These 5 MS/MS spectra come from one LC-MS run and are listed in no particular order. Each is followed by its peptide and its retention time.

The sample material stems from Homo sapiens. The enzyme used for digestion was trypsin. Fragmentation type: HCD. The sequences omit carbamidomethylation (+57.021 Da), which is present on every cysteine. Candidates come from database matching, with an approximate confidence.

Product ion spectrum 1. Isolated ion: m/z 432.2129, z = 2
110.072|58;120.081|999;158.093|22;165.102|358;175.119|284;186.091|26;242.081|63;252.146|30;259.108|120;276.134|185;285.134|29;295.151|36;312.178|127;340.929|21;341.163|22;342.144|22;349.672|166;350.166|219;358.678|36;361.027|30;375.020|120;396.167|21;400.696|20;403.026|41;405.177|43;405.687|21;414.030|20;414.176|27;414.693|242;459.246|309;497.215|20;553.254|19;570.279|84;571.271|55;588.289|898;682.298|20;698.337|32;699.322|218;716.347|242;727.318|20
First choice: FQEFHR (0.99)
Fragment matches: Imm-F (120.081), y4 (588.289), y3 (459.246), y1 (175.119), y5 (716.347), y5-NH3++ (350.166), y5-NH3 (699.322), b2 (276.134), y5-H2O++ (349.672), y2 (312.178), b2-NH3 (259.108), y4-H2O (570.279), Imm-H (110.072), b3 (405.177), y2-NH3 (295.151), y5++ (358.678), y5-H2O (698.337), internal FH (285.134), internal EFH (414.176), y1-NH3 (158.093), internal EFH-H2O (396.167)
Retention time: 68.3 min

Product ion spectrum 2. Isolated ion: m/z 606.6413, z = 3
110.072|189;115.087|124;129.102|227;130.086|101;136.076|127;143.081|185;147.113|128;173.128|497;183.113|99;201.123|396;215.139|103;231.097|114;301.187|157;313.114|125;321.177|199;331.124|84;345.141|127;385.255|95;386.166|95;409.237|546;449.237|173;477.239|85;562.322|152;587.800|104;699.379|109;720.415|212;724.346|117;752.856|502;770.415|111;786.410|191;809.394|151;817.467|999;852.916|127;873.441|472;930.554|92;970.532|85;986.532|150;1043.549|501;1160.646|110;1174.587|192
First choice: LSLGGSEMGLSSHLQSSK (0.99)
Fragment matches: y15++ (752.856), y10 (1043.549), a2 (173.128), y8 (873.441), b2 (201.123), y1-H2O (129.102), y3 (321.177), y11 (1174.587), y7 (786.410), Imm-H (110.072), y4 (449.237), y5 (562.322), y16++ (809.394), y9 (986.532), y1 (147.113), y17++ (852.916), y14++ (724.346), y6 (699.379), y11++ (587.800), y1-NH3 (130.086), b2-H2O (183.113), internal GGSE (331.124)
Retention time: 39.6 min

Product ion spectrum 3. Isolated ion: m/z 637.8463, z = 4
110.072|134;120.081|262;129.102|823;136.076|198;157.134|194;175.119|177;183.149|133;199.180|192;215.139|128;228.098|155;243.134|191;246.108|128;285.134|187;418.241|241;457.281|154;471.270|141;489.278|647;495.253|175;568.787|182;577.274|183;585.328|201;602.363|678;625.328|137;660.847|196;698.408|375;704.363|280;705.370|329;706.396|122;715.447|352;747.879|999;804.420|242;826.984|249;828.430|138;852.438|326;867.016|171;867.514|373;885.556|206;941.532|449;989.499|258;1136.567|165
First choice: DKLKVDELISSAIFHFKAAMER (0.98)
Fragment matches: y13++ (747.879), b8 (941.532), y6 (705.370), y7 (852.438), y12++ (704.363), Imm-F (120.081), y8 (989.499), y14++ (804.420), internal FKAA (418.241), y11++ (660.847), internal EL (243.134), internal FH (285.134), y5 (577.274), y9++ (568.787), y1 (175.119), y8++ (495.253), y9 (1136.567), internal SSA-H2O (228.098), b8++ (471.270), y10++ (625.328), Imm-H (110.072), internal SSA (246.108), internal EL-CO (215.139)
Retention time: 59.4 min

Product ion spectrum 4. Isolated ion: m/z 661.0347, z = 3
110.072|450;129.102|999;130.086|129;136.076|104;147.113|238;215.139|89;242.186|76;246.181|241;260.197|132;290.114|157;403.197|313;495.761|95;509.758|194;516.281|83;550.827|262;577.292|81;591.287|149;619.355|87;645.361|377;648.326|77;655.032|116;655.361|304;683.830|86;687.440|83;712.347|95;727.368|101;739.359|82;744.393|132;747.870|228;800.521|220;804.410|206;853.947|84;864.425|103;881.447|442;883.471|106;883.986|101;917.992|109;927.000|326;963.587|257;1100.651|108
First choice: KSENTAIHHYLEALKVK (0.99)
Fragment matches: y1-H2O (129.102), Imm-H (110.072), b8 (881.447), y16++ (927.000), p-NH3+++ (655.361), y9++ (550.827), y8 (963.587), y2 (246.181), y1 (147.113), b13++ (747.870), y7 (800.521), b14++ (804.410), b9++ (509.758), b10++ (591.287), b7 (744.393), y1-NH3 (130.086), p-H2O+++ (655.032), b16++ (917.992), y9 (1100.651), Imm-Y (136.076), b8-NH3 (864.425), b7-NH3 (727.368), b12++ (712.347), y10++ (619.355), y6 (687.440), b13-NH3++ (739.359), internal LK (242.186)
Retention time: 37.9 min

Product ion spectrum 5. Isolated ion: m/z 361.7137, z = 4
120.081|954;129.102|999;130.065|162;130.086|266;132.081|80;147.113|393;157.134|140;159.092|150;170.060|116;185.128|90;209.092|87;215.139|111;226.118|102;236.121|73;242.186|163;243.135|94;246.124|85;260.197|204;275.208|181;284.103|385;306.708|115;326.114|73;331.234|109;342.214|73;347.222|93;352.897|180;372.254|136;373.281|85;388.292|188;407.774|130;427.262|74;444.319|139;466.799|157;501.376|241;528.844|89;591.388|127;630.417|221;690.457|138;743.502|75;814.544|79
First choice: NSWNKALELLKK (0.99)
Fragment matches: y1-H2O (129.102), y1 (147.113), y1-NH3 (130.086), y4 (501.376), y5 (630.417), y3 (388.292), y2 (275.208), y9+++ (352.897), Imm-W (159.092), y6++ (372.254), y7++ (407.774), y5-H2O++ (306.708), y9++ (528.844), y7 (814.544), y6 (743.502)
Retention time: 43.3 min